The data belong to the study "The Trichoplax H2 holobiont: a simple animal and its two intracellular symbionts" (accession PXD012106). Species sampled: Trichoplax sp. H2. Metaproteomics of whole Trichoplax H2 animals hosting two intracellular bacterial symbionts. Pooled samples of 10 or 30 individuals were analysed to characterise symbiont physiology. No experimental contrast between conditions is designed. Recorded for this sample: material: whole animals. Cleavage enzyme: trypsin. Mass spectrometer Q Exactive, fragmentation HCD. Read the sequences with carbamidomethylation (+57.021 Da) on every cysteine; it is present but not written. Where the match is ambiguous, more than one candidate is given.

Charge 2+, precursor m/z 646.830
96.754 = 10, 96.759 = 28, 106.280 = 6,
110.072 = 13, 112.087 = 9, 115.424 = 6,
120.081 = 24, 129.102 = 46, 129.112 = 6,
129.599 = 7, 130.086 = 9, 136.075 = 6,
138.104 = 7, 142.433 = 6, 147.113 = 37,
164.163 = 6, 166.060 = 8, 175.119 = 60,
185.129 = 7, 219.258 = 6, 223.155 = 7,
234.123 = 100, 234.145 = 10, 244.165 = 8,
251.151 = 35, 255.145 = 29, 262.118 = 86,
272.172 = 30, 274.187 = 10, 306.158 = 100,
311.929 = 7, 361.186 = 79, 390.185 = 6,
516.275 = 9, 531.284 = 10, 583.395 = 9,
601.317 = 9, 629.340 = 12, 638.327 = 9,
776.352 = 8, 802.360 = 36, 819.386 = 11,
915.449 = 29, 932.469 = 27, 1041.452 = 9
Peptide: NFVISSGCRPR (confidence 99%)
PTMs: only the fixed ones
Matched intensity: 54%
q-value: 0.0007
Neutral mass: 1291.645 Da
Identified fragments: 175.119: y1; 272.172: y2; 819.386: y7; 932.469: y8; 516.275: y9 2+; 262.118: b2; 361.186: b3; 255.145: y2-NH3; 802.360: y7-NH3; 915.449: y8-NH3; 234.123: a2; 112.087: imm. R-NH3; 120.081: imm. F; 129.112: imm. R